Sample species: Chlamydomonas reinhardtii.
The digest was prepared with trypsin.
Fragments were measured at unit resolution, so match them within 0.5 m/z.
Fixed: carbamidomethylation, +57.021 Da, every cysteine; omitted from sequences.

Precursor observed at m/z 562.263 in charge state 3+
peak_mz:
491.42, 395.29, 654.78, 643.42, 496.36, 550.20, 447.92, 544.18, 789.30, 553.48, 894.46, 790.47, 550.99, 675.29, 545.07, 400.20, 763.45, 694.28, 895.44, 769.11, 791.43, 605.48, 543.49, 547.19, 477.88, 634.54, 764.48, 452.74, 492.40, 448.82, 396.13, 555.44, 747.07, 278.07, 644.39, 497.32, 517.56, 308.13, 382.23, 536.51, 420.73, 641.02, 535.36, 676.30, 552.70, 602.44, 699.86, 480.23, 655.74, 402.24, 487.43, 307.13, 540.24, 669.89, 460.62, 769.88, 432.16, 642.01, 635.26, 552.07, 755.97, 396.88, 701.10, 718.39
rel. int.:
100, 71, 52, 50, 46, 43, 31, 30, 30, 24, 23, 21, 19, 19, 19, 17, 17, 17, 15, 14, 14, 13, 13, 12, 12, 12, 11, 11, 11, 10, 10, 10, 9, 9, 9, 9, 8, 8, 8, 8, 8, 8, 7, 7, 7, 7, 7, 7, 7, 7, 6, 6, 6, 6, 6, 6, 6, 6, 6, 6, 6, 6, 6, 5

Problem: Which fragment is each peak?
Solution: 432.16 (y3 +WAR), 547.19 (y4 +D), 675.29 (y5 +Q), 402.24 (y6^2+ +Q), 452.74 (y7^2+ +T), 496.36 (y8^2+ +S), 643.42 (y10^2+ +YM), 699.86 (y11^2+ +I), 400.20 (b5), 694.28 (b7 +YM)

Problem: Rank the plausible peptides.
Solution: ASGAIYMSTQQDWAR
How sure: 99%

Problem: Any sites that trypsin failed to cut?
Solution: No.

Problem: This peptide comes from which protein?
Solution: DJ-1/PfpI domain-containing protein (CHLRE_10g428950v5, A0A2K3D9Q4), residues 257 to 271.